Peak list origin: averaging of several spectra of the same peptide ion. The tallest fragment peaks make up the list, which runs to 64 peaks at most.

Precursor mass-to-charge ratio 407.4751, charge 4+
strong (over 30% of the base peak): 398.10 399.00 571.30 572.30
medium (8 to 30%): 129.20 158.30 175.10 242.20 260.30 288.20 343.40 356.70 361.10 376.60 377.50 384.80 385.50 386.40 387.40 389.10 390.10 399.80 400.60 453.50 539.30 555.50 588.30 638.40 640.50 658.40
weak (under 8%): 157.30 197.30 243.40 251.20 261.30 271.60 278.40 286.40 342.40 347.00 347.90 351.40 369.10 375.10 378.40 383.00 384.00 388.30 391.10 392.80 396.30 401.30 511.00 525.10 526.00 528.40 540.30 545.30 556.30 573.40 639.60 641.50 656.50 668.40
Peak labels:
m/z 175.10: y1
m/z 288.20: y2
m/z 571.30: y5
m/z 251.20: b2
m/z 398.10: b3
m/z 399.00: b7++
Assignment: HLFTGQLMAGSVPIR [99%]

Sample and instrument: The biological material was derived from Rattus norvegicus. For these spectra the fragmentation method was CID. The fragment scans are low resolution (about ±0.5 m/z).